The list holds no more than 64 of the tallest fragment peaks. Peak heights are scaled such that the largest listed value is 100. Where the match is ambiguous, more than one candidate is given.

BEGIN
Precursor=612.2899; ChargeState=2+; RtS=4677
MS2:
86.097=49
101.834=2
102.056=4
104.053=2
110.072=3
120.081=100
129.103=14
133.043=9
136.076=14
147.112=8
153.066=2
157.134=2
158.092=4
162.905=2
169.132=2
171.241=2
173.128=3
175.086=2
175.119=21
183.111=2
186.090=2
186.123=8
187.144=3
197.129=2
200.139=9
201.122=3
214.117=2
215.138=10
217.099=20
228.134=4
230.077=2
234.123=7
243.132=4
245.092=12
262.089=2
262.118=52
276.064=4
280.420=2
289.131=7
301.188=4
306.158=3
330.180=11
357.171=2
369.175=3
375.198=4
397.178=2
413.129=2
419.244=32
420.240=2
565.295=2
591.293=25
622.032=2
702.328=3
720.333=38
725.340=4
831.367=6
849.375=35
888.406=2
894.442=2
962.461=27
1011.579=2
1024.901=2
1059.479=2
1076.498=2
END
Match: FNLEEGDIMR
Match probability: 99%
Mods: none; Chemical formula: C52H82N14O18S; Monoisotopic mass: 1222.5652 Da; Mass error: +0.0 ppm; Explained intensity: 74%; Bonds covered: 8 of 9; Measured neutral mass: 1222.565 Da; Order not fixed by the main ion series: G6-D7
Assigned peaks:
  175.119 y1
  306.158 y2
  419.244 y3
  591.293 y5
  720.333 y6
  849.375 y7
  962.461 y8
  1076.498 y9
  262.118 b2
  375.198 b3
  158.092 y1-NH3
  289.131 y2-NH3
  702.328 y6-H2O
  831.367 y7-H2O
  1059.479 y9-NH3
  245.092 b2-NH3
  234.123 a2
  200.139 NL-CO internal
  215.138 LE-CO internal
  228.134 NL internal
  243.132 LE internal
  86.097 imm L/I
  102.056 imm E
  104.053 imm M
  120.081 imm F

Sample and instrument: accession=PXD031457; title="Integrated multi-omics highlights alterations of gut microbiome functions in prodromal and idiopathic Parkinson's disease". Proteolysis was carried out with trypsin. The instrument was Q Exactive HF.